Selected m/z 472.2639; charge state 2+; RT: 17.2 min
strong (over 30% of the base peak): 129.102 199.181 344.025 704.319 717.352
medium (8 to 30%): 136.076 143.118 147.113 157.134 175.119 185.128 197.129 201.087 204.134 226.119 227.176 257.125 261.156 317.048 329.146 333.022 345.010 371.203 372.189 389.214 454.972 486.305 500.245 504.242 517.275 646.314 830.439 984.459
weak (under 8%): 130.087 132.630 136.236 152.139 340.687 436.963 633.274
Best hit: LLAEQQNK [0.99]
Calculated mass: 942.5134 Da | Precursor error: -0.2 ppm | Explained intensity: 62% | Bonds covered: 7 of 7 | From protein: Splicing factor C9orf78 (C9orf78, Q9NZ63) | Position in protein: 197-204 | Order not shown by the fragments: none
Peaks accounted for:
129.102  y1-H2O
130.087  y1-NH3
147.113  y1
157.134  LA-CO internal
185.128  LA internal
199.181  a2
201.087  AE internal
227.176  b2
257.125  QQ internal
261.156  y2
329.146  AEQ internal
371.203  y3-H2O
372.189  y3-NH3
389.214  y3
500.245  y4-NH3
517.275  y4
646.314  y5
717.352  y6
830.439  y7

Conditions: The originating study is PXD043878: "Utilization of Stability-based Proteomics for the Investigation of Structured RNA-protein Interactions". This one is from Homo sapiens. Sample details: strain: LNCaP; material: nuclear lysate. The enzyme used for digestion was trypsin. Which instrument and fragmentation? Orbitrap Exploris 480 and HCD.